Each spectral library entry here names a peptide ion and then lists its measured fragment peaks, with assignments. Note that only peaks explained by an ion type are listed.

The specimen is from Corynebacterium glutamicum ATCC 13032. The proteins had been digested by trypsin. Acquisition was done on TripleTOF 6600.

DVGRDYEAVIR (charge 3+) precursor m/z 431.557
136.078 20 immonium Y
158.094 13 y1-NH3
175.121 47 y1
187.110 100 a2
288.202 25 y2
329.159 15 GRD internal
387.272 11 y3
458.311 52 y4
543.248 16 b5
587.344 12 y5
835.362 9 b7
865.454 13 y7
889.372 4 b8-NH3
1078.562 12 y9
Estimated confidence: 0.99

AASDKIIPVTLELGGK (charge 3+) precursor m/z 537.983
102.056 30 immonium E
115.088 26 a2
129.102 100 y1-H2O
143.083 24 b2
204.135 24 y2
244.133 24 y3-NH3
261.155 100 y3
298.179 33 PVT internal
374.246 43 y4
473.231 24 b5
503.281 30 y5
568.316 43 b6-H2O
586.320 76 b6
699.394 60 b7
717.422 50 y7
Estimated confidence: 0.99